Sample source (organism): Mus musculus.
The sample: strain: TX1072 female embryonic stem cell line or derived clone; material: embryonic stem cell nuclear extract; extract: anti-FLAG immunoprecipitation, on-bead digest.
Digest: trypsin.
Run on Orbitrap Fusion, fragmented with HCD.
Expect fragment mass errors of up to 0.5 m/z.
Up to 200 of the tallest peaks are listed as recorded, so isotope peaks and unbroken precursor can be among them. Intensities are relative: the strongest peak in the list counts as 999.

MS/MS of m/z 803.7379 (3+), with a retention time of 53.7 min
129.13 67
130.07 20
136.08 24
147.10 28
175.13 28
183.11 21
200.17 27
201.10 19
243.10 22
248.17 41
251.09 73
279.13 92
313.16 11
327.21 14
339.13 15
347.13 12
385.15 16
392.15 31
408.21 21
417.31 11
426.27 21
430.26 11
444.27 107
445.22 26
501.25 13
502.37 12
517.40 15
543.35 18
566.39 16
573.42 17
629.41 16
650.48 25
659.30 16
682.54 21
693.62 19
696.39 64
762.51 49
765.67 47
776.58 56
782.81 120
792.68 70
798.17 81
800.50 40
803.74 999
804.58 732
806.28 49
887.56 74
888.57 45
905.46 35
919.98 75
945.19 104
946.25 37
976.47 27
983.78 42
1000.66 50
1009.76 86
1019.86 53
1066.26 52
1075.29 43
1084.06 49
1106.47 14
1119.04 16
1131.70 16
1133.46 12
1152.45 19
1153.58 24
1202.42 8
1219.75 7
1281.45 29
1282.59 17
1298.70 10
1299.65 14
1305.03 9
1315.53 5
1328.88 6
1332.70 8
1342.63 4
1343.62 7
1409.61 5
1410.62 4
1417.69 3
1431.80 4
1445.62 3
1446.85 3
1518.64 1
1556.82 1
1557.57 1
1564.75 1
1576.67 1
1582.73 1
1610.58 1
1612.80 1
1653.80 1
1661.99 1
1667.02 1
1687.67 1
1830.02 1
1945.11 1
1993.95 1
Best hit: DYLEGCGREEEKLSSGIVPVTK (0.99)
Molecular formula: C103H169N27O37S; Precursor error: +1.0 ppm; Intensity explained: 30%; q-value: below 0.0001; Source protein: Phostensin (Ppp1r18, Q8BQ30); Taxon: Mus musculus; Observed mass: 2408.192 Da
Interpreted peaks:
y(1)-18	129.13
imm Y	136.08
y(1)	147.10
y(2)	248.17
a(2)	251.09
b(2)	279.13
y(3)	347.13
b(3)	392.15
y(4)-18	426.27
y(4)	444.27
y(4) M+1	445.22
y(5)	543.35
b(15)^3+	566.39
y(12)^2+	629.41
y(21)^3+	765.67
parent-18^3+	798.17
y(8)	800.50
y(9)	887.56
y(9) M+1	888.57
y(18)^2+	945.19
b(18)^2+	983.78
y(10)	1000.66
y(19)^2+	1009.76
y(20)^2+	1066.26
b(10)	1152.45
b(11)	1281.45
b(11) M+1	1282.59
b(12)	1409.61
b(12) M+1	1410.62